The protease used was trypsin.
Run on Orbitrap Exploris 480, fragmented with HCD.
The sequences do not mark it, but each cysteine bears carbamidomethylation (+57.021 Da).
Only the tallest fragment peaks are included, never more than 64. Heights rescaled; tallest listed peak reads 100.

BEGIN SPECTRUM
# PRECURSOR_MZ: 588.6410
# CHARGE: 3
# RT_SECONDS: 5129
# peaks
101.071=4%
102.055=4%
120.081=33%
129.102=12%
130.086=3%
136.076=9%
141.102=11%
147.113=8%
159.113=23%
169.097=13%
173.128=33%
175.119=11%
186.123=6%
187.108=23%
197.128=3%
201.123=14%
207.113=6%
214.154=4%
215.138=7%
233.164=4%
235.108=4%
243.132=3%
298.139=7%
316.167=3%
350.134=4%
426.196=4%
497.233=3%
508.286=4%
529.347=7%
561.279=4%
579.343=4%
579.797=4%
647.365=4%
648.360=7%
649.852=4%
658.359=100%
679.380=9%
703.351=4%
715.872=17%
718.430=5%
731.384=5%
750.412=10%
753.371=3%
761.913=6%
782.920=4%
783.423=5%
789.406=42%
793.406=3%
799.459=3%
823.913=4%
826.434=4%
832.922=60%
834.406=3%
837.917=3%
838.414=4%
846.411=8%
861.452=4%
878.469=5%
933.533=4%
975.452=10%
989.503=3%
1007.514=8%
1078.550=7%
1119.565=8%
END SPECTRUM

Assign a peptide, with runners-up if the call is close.
VSFDPNTREPIVSFR
Match confidence: 0.99

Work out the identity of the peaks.
imm(E) at 102.055 | imm(F) at 120.081 | a2 at 159.113 | b2-H2O at 169.097 | y1 at 175.119 | b2 at 187.108 | int. SF-CO at 207.113 | int. SF at 235.108 | b3-H2O at 316.167 | int. SFD at 350.134 | y4 at 508.286 | y11-NH3²⁺ at 649.852 | y11²⁺ at 658.359 | y12²⁺ at 715.872 | y6 at 718.430 | y13²⁺ at 789.406 | y14-H2O²⁺ at 823.913 | y14²⁺ at 832.922

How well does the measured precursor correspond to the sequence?
Theoretical m/z 588.6407; mass error +0.5 ppm.

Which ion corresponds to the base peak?
The ion at m/z 658.359 is y11²⁺, corresponding to the last 11 residues (PNTREPIVSFR), charge 2+.